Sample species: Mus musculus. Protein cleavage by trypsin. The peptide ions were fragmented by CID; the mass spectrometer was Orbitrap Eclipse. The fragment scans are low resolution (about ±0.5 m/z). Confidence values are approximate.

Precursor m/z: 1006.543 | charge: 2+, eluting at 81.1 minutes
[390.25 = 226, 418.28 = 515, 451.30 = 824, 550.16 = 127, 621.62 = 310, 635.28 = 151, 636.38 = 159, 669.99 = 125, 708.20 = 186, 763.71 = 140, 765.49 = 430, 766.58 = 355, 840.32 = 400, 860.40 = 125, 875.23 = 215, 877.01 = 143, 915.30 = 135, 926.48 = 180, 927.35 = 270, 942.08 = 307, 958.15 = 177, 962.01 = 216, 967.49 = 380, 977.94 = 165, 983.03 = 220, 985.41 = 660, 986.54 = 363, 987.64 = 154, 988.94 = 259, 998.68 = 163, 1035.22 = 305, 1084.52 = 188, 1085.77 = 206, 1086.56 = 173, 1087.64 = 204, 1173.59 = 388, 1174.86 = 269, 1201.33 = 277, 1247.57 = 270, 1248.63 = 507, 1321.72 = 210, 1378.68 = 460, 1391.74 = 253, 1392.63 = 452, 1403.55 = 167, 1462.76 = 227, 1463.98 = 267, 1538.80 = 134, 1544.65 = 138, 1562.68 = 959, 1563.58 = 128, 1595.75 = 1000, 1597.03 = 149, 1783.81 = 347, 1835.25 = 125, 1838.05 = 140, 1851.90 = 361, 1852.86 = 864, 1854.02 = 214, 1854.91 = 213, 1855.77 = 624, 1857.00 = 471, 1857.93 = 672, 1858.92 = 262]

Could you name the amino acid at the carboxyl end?
The residue is lysine (K).

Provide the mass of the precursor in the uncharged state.
Neutral mass = 2 × (m/z − 1.00728) = 2011.071 Da.

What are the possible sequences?
[+304.2071]-IGC[+57.0215]GFSTGYGSAVK[+304.2071]
How sure: high, 99%

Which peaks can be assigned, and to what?
451.30: y1 | 765.49: y5 | 985.41: y7 | 1086.56: y8 | 1173.59: y9 | 418.28: b1 | 635.28: b3 | 926.48: b6 | 1084.52: b8 | 1247.57: b9 | 1391.74: b11 | 1462.76: b12 | 390.25: a1 | 986.54: y7 13C

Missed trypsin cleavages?
No.

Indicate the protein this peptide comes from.
Alcohol dehydrogenase 1 (Adh1, P00329), residues 173 to 186.

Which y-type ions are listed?
y1, y5, y7, y8 and y9.

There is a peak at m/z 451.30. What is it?
mz=451.30; ion=y1; description=the last residue (K), charge 1+